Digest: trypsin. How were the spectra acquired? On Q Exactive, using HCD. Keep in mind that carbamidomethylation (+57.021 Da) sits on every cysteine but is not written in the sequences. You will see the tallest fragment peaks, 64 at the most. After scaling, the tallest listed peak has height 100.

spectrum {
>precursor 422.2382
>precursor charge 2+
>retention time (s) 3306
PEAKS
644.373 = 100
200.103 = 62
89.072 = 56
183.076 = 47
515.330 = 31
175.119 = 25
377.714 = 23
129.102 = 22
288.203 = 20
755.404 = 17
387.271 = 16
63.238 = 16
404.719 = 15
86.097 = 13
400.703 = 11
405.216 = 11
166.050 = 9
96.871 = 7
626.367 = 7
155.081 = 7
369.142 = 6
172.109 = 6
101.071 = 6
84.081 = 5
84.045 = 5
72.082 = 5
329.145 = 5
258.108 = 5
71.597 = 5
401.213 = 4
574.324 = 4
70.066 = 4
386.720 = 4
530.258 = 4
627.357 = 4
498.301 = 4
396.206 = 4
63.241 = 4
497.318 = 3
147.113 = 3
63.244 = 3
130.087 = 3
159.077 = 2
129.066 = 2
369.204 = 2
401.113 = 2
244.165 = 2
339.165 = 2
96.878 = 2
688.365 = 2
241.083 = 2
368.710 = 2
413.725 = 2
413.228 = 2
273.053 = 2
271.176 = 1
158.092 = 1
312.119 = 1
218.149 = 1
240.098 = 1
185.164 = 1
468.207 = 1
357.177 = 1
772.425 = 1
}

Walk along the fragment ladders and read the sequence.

The precursor ion (m/z 422.2382, charge 2+) has a neutral mass of 842.462 Da.

Reading from the C-terminal end, the y series starts at water plus a proton (19.018):
y1 175.119: +156.101 = R
y2 288.203: +113.084 = L/I
y3 387.271: +99.068 = V
y4 515.330: +128.059 = Q
y5 644.373: +129.043 = E
y6 772.425: +128.052 = Q
MH+ - last y ion: 71.04 = A

b-ion series, N-terminus onward, starting at 1.007 (a proton):
b2 200.103: +199.096 = a gap consistent with A + Q
b3 329.145: +129.042 = E

Calculated mass 842.461 Da; matched peptide AQEQVLR. The masses do not tell L from I, so that choice is not read from the ladders.

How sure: secure
Labelled peaks: imm. V at 72.082, imm. E-H2O at 84.045, imm. L/I at 86.097, imm. Q at 101.071, y1-NH3 at 158.092, a2 at 172.109, y1 at 175.119, b2-NH3 at 183.076, b2 at 200.103, internal QE-H2O at 240.098, internal QE at 258.108, y2-NH3 at 271.176, y2 at 288.203, b3-NH3 at 312.119, b3 at 329.145, internal EQV-H2O at 339.165, internal EQV at 357.177, y6-H2O^2 at 377.714, y6^2 at 386.720, y3 at 387.271, parent-NH3^2 at 413.725, y4-H2O at 497.318, y4-NH3 at 498.301, y4 at 515.330, y5-H2O at 626.367, y5 at 644.373, y6-NH3 at 755.404, y6 at 772.425